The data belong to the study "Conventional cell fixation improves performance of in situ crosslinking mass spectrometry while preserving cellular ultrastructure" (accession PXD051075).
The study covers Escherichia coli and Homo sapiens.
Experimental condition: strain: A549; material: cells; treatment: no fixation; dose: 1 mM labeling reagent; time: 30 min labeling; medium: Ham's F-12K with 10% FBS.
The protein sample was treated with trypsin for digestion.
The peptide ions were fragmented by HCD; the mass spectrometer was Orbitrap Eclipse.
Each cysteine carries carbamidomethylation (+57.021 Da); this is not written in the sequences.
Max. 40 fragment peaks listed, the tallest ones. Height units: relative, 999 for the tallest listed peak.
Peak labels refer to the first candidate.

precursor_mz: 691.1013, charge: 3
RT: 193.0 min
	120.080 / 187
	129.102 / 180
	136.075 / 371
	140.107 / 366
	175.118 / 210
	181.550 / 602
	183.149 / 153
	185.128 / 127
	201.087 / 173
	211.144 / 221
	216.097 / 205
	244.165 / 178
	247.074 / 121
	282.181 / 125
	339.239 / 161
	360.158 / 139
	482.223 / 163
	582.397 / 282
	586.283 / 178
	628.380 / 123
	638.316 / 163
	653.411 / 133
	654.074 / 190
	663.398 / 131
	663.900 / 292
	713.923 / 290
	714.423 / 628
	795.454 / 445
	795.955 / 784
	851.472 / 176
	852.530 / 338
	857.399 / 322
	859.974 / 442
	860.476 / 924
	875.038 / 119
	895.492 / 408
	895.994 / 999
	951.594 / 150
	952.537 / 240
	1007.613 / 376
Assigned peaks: 244.165 y2 +PK; 582.397 y5 +PLK; 852.530 y8 +AQA; 951.594 y9 +V; 211.144 b2 +LP; 1007.613 b9; 129.102 y1-H2O; 183.149 a2
Call: LPLATIVK(prop)DLVAQAPLKPK
Assignment confidence: 30%
Precursor neutral mass: 2070.282 Da